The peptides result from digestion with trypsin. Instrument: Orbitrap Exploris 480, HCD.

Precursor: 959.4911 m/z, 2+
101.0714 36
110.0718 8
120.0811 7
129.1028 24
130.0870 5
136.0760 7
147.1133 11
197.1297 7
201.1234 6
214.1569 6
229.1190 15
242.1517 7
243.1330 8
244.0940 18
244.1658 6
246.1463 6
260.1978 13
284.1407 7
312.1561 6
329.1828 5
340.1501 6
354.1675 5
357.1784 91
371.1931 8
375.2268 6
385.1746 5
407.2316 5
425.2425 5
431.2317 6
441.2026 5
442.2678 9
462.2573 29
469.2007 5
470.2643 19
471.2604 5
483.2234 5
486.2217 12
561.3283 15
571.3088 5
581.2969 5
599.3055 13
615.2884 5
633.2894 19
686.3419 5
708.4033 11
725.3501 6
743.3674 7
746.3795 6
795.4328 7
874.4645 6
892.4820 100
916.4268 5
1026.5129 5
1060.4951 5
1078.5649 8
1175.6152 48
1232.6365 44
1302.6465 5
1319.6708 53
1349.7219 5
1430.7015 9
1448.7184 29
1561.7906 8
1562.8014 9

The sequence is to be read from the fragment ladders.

The neutral mass of the precursor (m/z 959.4911, 2+) is 1916.968 Da.

Take water plus a proton (19.018) as the start and read the y series from the C-terminus:
y1 147.1133: +128.0955 = K
y2 260.1978: +113.0845 = L/I
y3 375.2268: +115.0290 = D
y4 462.2573: +87.0305 = S
y5 561.3283: +99.0710 = V
y6 708.4033: +147.0750 = F
y7 795.4328: +87.0295 = S
y8 892.4820: +97.0492 = P
y9 1078.5649: +186.0829 = W
y10 1175.6152: +97.0503 = P
y11 1232.6365: +57.0213 = G
y12 1319.6708: +87.0343 = S
y13 1448.7184: +129.0476 = E
y14 1561.7906: +113.0722 = L/I
Delta (MH+ - last y): 356.18 = residues left unassigned

b series | from N-terminus | start H+ (1.007):
b2 229.1190: +228.1117 = possibly D + L/I, or E + V, or M + P
b3 357.1784: +128.0594 = Q
b4 470.2643: +113.0859 = L/I
b5 599.3055: +129.0412 = E
b6 686.3419: +87.0364 = S
b7 743.3674: +57.0255 = G

Result: [228.1117 Da]QLESGPWPSFVSDLK, incomplete where a mass is shown. L is written for L/I.

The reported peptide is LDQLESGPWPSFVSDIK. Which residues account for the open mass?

228.1117: LD, 228.111 by calculation
Total: 1916.952 Da calculated, 1916.968 Da from the precursor.

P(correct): 0.99
Identified fragments:
101.0714	Imm-Q
120.0811	Imm-F
129.1028	y(1)-H2O
130.0870	y(1)-NH3
147.1133	y(1)
201.1234	a(2)
214.1569	QL-CO internal
229.1190	b(2)
242.1517	QL internal
243.1330	LE internal
244.0940	DQ internal
260.1978	y(2)
284.1407	PW internal
329.1828	a(3)
340.1501	b(3)-NH3
357.1784	b(3)
371.1931	QLE internal
375.2268	y(3)
431.2317	PSFV internal
442.2678	a(4)
462.2573	y(4)
470.2643	b(4)
486.2217	DQLE internal
561.3283	y(5)
571.3088	a(5)
581.2969	b(5)-H2O
599.3055	b(5)
633.2894	PSFVSD internal
686.3419	b(6)
708.4033	y(6)
725.3501	b(7)-H2O
743.3674	b(7)
795.4328	y(7)
874.4645	y(8)-H2O
892.4820	y(8)
1078.5649	y(9)
1175.6152	y(10)
1232.6365	y(11)
1302.6465	y(12)-NH3
1319.6708	y(12)
1430.7015	y(13)-H2O
1448.7184	y(13)
1561.7906	y(14)
1562.8014	y(14) M+1